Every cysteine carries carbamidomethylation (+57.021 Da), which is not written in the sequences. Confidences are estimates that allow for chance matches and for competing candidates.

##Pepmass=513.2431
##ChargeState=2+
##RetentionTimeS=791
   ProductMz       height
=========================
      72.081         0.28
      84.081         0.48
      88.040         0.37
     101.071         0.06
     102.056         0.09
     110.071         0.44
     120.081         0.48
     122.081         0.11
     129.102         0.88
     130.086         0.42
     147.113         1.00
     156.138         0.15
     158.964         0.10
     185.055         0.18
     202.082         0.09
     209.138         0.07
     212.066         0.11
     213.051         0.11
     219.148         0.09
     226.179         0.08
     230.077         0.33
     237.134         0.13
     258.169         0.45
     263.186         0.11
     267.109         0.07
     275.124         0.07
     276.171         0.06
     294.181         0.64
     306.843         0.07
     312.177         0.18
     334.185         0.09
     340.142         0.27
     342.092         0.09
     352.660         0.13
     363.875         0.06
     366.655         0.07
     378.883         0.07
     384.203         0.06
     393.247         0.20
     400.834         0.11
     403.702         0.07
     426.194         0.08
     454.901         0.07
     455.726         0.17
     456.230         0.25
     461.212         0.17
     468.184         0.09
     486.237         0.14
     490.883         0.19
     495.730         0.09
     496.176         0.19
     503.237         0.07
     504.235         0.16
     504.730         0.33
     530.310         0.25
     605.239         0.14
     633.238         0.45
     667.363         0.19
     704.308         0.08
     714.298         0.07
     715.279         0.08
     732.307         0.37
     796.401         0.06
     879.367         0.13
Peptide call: DNEHHVFK
Match probability: 99%
Alternatives: nothing close
Calculated monoisotopic mass: 1024.4726 Da
Precursor error: -1.0 ppm
Matched intensity: 74%
Observed mass: 1024.472 Da
Interpreted peaks:
mz,ion
72.081,immonium V
84.081,immonium K-NH3
88.040,a1
102.056,immonium E
110.071,immonium H
120.081,immonium F
129.102,y1-H2O
130.086,y1-NH3
147.113,y1
202.082,a2
209.138,internal HV-CO
212.066,b2-H2O
213.051,b2-NH3
230.077,b2
237.134,internal HV
267.109,internal EH
275.124,internal HH
276.171,y2-H2O
294.181,y2
334.185,y5 2+
342.092,b3-NH3
366.655,b6 2+
384.203,internal HVF
393.247,y3
455.726,y7 2+
468.184,a4
496.176,b4
503.237,internal EHHV
504.235,parent-H2O 2+
504.730,parent-NH3 2+
530.310,y4
605.239,a5
633.238,b5
667.363,y5
704.308,a6
714.298,b6-H2O
715.279,b6-NH3
732.307,b6
796.401,y6
879.367,b7

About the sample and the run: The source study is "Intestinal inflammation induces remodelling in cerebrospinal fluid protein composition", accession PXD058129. Sample source (organism): Mus musculus. Recorded for this sample: material: cerebrospinal fluid; extract: ENRICH-iST bead enrichment. Protein digestion was performed with trypsin. These spectra were measured on Q Exactive.